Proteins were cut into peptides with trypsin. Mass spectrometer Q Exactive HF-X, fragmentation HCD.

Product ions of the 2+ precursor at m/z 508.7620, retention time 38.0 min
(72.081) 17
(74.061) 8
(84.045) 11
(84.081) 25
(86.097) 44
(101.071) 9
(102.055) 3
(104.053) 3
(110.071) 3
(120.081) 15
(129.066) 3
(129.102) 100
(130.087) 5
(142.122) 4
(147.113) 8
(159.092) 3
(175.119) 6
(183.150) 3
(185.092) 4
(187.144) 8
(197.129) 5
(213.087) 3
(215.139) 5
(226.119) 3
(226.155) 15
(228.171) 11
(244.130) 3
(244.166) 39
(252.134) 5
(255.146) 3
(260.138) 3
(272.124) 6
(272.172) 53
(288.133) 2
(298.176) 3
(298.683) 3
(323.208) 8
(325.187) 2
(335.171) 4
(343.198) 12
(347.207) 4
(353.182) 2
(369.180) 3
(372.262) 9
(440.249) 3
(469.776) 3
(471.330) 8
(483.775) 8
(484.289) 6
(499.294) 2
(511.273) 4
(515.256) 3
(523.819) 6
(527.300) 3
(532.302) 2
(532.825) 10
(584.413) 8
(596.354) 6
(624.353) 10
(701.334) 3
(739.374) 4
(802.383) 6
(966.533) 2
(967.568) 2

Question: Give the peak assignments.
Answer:
y1+ +R: 175.119
y2+ +P: 272.172
y4+ +QD: 515.256
y5+ +W: 701.334
y6+ +T: 802.383
b2+ +IT: 215.139
y2-NH3+: 255.146
b2-H2O+: 197.129
b3-H2O+: 298.176
a2+: 187.144
Imm-T: 74.061
Imm-Q-NH3: 84.045
Imm-L/I: 86.097
Imm-Q: 101.071
Imm-W: 159.092

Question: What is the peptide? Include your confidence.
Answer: ITTWQDPR (prob. 0.98)
Likely co-fragmented peptide: VKDPPKGMIPPGTQLVKPK, charge 4, m/z 508.30; its peaks: y1+ 147.113, b2+ 228.171, y2+ 244.166, b3+ 343.198, y3+ 372.262, b4+ 440.249, y4+ 471.330, y5+ 584.413